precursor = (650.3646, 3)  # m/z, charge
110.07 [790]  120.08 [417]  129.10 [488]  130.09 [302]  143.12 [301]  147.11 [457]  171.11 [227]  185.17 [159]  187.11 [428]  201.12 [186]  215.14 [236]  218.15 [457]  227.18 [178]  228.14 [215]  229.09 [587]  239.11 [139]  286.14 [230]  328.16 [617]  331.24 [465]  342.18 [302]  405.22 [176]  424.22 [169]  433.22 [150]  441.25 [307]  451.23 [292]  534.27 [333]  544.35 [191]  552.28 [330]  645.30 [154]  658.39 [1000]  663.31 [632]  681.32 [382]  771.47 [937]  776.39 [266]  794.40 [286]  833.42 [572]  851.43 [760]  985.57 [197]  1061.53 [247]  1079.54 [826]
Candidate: ELAHTELGLDVLNNVLAK
Match confidence: 99%
Alternatives: n/a
Modifications: none
Molecular formula: C86H145N23O28
Monoisotopic mass: 1948.0629 Da
Share of listed intensity explained: 89%
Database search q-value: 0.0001
Residues the ladder does not order: E1-H4, N14-V15
Peak annotations:
110.07  imm(H)
129.10  y1-H2O
130.09  y1-NH3
143.12  LG-CO internal
147.11  y1
171.11  LG internal
201.12  y2-NH3
215.14  a2
218.15  y2
228.14  LN internal
229.09  NN internal
239.11  HT internal
286.14  GLD internal
328.16  NNV internal
331.24  y3
342.18  LNN internal
433.22  b4-H2O
441.25  VLNN internal
451.23  b4
534.27  b5-H2O
544.35  y5
552.28  b5
658.39  y6
663.31  b6-H2O
681.32  b6
771.47  y7
776.39  b7-H2O
794.40  b7
833.42  b8-H2O
851.43  b8
985.57  y9
1061.53  b10-H2O
1079.54  b10

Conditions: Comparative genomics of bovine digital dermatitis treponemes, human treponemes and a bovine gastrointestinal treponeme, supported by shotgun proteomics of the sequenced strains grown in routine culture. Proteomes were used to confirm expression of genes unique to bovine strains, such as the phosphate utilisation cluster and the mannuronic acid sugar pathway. Experimental condition: organism: Treponema sp. T19; material: cell pellet. The sample was digested using trypsin. The spectra were recorded on Q Exactive.